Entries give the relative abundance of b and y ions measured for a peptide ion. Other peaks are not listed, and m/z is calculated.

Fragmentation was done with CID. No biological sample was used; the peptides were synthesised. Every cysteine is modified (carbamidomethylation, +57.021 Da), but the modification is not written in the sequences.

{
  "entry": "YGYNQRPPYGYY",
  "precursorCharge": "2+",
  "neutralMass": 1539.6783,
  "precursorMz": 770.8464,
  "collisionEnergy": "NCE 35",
  "mz": [1377.622, 1359.612, 1320.601, 1196.548, 1157.537, 1139.527, 1043.495, 976.464, 915.436, 879.411, 782.358, 759.335, 689.315, 680.309, 662.282, 660.804, 626.257, 598.778, 579.272, 570.267, 565.229, 522.251, 498.198, 488.735, 458.222, 440.209, 402.166, 384.155, 345.145, 221.092],
  "abundance": [1, 2, 1, 11, 14, 15, 10, 2, 31, 2, 60, 72, 3, 100, 4, 8, 7, 15, 2, 12, 1, 1, 4, 1, 1, 7, 2, 4, 6, 1],
  "ann": ["y11", "b11", "y10", "b10", "y9", "b9", "y8", "b8", "y7", "b7", "b6", "y6", "y11²⁺", "b11²⁺", "y5", "y10²⁺", "b5", "b10²⁺", "y9²⁺", "b9²⁺", "y4", "y8²⁺", "b4", "b8²⁺", "y7²⁺", "b7²⁺", "y3", "b3", "y2", "b2"]
}

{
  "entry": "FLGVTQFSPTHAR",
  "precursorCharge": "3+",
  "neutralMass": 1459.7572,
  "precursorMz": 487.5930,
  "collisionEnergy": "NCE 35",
  "mz": [1078.557, 1044.522, 943.474, 880.456, 815.416, 793.424, 668.347, 657.352, 646.356, 600.810, 581.315, 572.299, 522.765, 518.297, 484.263, 472.241, 417.250, 408.212, 383.215, 334.677, 318.181, 291.161, 261.160, 246.156, 242.635, 192.111, 175.119],
  "abundance": [1, 1, 1, 1, 1, 1, 1, 4, 1, 100, 2, 2, 9, 1, 1, 2, 2, 1, 1, 1, 1, 1, 7, 1, 1, 1, 1],
  "ann": ["b10", "y9", "y8", "b8", "y7", "b7", "y6", "y12²⁺", "b6", "y11²⁺", "y5", "y10²⁺", "y9²⁺", "b5", "y4", "y8²⁺", "b4", "y7²⁺", "y3", "y6²⁺", "b3", "y5²⁺", "b2", "y2", "y4²⁺", "y3²⁺", "y1"]
}

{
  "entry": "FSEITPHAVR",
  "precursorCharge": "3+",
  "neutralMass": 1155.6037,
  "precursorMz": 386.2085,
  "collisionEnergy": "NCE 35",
  "mz": [793.468, 680.384, 675.335, 579.336, 578.282, 505.275, 482.283, 477.234, 461.759, 442.219, 406.701, 397.238, 364.150, 345.224, 340.696, 290.172, 274.187, 241.645, 235.108, 175.119, 173.116, 137.597],
  "abundance": [1, 4, 1, 13, 1, 59, 1, 1, 100, 1, 1, 16, 3, 5, 17, 15, 1, 5, 24, 1, 1, 1],
  "ann": ["y7", "y6", "b6", "y5", "b5", "y9²⁺", "y4", "b4", "y8²⁺", "b8²⁺", "b7²⁺", "y7²⁺", "b3", "y3", "y6²⁺", "y5²⁺", "y2", "y4²⁺", "b2", "y1", "y3²⁺", "y2²⁺"]
}

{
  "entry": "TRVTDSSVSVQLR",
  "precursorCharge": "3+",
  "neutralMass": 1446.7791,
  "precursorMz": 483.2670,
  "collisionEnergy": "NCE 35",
  "mz": [1032.532, 990.521, 933.464, 875.495, 846.432, 788.462, 747.363, 701.430, 673.873, 660.331, 637.341, 602.362, 595.822, 580.799, 573.299, 546.288, 516.770, 515.330, 495.764, 467.235, 458.272, 438.251, 423.719, 416.262, 394.735, 374.185, 357.224, 351.219, 330.669, 301.685, 288.203, 287.153, 258.169, 258.156, 229.640, 208.634, 175.119],
  "abundance": [1, 1, 3, 1, 13, 1, 19, 6, 1, 12, 6, 100, 1, 11, 10, 1, 14, 28, 1, 28, 14, 2, 57, 41, 3, 8, 1, 17, 1, 22, 13, 1, 5, 5, 1, 1, 4],
  "ann": ["b10", "y9", "b9", "y8", "b8", "y7", "b7", "y6", "y12²⁺", "b6", "b12²⁺", "y5", "y11²⁺", "b11²⁺", "b5", "y10²⁺", "b10²⁺", "y4", "y9²⁺", "b9²⁺", "b4", "y8²⁺", "b8²⁺", "y3", "y7²⁺", "b7²⁺", "b3", "y6²⁺", "b6²⁺", "y5²⁺", "y2", "b5²⁺", "y4²⁺", "b2", "b4²⁺", "y3²⁺", "y1"]
}